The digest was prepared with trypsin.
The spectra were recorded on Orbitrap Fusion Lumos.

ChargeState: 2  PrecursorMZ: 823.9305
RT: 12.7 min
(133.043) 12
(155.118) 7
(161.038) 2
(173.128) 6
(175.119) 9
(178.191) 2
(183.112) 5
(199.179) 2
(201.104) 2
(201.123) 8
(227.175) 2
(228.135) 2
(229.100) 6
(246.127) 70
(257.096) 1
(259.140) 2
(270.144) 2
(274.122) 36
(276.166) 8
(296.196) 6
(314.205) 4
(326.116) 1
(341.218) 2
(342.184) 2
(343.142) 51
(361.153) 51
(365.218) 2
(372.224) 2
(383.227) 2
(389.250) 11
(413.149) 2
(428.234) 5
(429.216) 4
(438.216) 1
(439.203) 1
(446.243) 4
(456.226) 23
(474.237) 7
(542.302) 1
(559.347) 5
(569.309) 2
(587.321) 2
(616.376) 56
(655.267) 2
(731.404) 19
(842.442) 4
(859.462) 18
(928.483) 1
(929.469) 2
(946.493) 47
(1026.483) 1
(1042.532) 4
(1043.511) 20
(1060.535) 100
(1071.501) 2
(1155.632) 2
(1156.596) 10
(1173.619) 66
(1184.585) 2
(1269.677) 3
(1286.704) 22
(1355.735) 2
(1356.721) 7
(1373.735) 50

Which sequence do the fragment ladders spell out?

Precursor: m/z 823.9305; charge: 2+; neutral mass: 1645.846 Da.

y ladder from the C-terminus, baseline water + proton = 19.018:
y1 175.119: +156.101 = R
y2 276.166: +101.047 = T
y3 389.250: +113.084 = L/I
y 616.376: +227.126 = a gap, perhaps A + R, or L/I + N, or Q + V
y 731.404: +115.028 = D
y 859.462: +128.058 = Q
y 946.493: +87.031 = S
y 1060.535: +114.042 = N
y 1173.619: +113.084 = L/I
y 1286.704: +113.085 = L/I
y 1373.735: +87.031 = S
Intact peptide (MH+) less the final y ion: 273.12 = a gap, perhaps C(+57.02) + L/I, or S + W

Here is the b series, read from the N-terminus and starting from a proton (1.007):
b2 274.122: +273.115 = a gap, perhaps C(+57.02) + L/I, or S + W
b3 361.153: +87.031 = S
b4 474.237: +113.084 = L/I
b5 587.321: +113.084 = L/I

Together the steps give <273.115>SLLNSQD<227.126>LTR, with each open stretch written as its mass. Read L as L or I.

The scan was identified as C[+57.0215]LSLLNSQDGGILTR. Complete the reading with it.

The gap of 273.115 is C[+57.0215]L, calculated 273.115.
The gap of 227.126 is GGI, calculated 227.127.
The whole peptide comes to 1645.846 Da, against 1645.846 measured.

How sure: high, 99%
Assignments:
- 133.043: a1
- 173.128: int LS-28
- 175.119: y1
- 183.112: int LS-18
- 199.179: int LL-28
- 201.123: int LS
- 227.175: int LL
- 228.135: int LN
- 246.127: a2
- 259.140: y2-17
- 274.122: b2
- 276.166: y2
- 296.196: int LSL-18
- 314.205: int LSL
- 341.218: int LLN
- 343.142: b3-18
- 361.153: b3
- 372.224: y3-17
- 389.250: y3
- 446.243: a4
- 456.226: b4-18
- 474.237: b4
- 569.309: b5-18
- 587.321: b5
- 616.376: y6
- 731.404: y7
- 842.442: y8-17
- 859.462: y8
- 928.483: y9-18
- 929.469: y9-17
- 946.493: y9
- 1042.532: y10-18
- 1043.511: y10-17
- 1060.535: y10
- 1156.596: y11-17
- 1173.619: y11
- 1269.677: y12-17
- 1286.704: y12
- 1355.735: y13-18
- 1373.735: y13